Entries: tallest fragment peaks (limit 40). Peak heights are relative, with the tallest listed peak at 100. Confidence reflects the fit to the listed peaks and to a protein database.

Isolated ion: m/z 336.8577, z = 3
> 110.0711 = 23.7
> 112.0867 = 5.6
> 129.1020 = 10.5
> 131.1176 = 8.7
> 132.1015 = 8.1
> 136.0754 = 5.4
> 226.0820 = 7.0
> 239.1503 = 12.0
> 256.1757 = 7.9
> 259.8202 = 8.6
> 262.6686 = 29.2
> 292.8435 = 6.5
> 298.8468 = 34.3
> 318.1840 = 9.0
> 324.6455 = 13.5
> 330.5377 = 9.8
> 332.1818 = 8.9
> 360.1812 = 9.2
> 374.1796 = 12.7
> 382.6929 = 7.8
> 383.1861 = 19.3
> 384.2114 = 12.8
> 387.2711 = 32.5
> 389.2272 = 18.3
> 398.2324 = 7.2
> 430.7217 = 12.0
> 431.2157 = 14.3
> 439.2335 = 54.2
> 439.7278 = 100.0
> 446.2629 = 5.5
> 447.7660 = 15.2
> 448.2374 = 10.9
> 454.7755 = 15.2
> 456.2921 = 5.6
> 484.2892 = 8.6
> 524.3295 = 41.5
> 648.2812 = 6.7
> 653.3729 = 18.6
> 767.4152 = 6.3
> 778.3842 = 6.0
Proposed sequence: LQNEHRVL (near certain, 99%)
PTMs: none; Calculated monoisotopic mass: 1007.5512 Da; Precursor mass error: +0.0 ppm; Explained intensity: 57%; Bonds covered: 6 of 7
Peak assignments:
> 110.0711 = 23.7 [imm H]
> 112.0867 = 5.6 [imm R-NH3]
> 129.1020 = 10.5 [unknown]
> 131.1176 = 8.7 [unknown]
> 132.1015 = 8.1 [y1]
> 136.0754 = 5.4 [unknown]
> 226.0820 = 7.0 [unknown]
> 239.1503 = 12.0 [unknown]
> 256.1757 = 7.9 [int RV]
> 259.8202 = 8.6 [unknown]
> 262.6686 = 29.2 [y4 2+]
> 292.8435 = 6.5 [unknown]
> 298.8468 = 34.3 [unknown]
> 318.1840 = 9.0 [y5-H2O 2+]
> 324.6455 = 13.5 [unknown]
> 330.5377 = 9.8 [unknown]
> 332.1818 = 8.9 [unknown]
> 360.1812 = 9.2 [unknown]
> 374.1796 = 12.7 [unknown]
> 382.6929 = 7.8 [unknown]
> 383.1861 = 19.3 [unknown]
> 384.2114 = 12.8 [y6 2+]
> 387.2711 = 32.5 [y3]
> 389.2272 = 18.3 [unknown]
> 398.2324 = 7.2 [unknown]
> 430.7217 = 12.0 [b7-NH3 2+]
> 431.2157 = 14.3 [unknown]
> 439.2335 = 54.2 [b7 2+]
> 439.7278 = 100.0 [y7-NH3 2+]
> 446.2629 = 5.5 [unknown]
> 447.7660 = 15.2 [unknown]
> 448.2374 = 10.9 [y7 2+]
> 454.7755 = 15.2 [unknown]
> 456.2921 = 5.6 [unknown]
> 484.2892 = 8.6 [unknown]
> 524.3295 = 41.5 [y4]
> 648.2812 = 6.7 [unknown]
> 653.3729 = 18.6 [y5]
> 767.4152 = 6.3 [y6]
> 778.3842 = 6.0 [unknown]

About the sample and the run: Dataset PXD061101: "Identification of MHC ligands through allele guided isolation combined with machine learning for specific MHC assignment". Sample: Homo sapiens. The analysis was done without digesting the sample with a protease. Tandem mass spectra were obtained on Q Exactive by means of HCD fragmentation.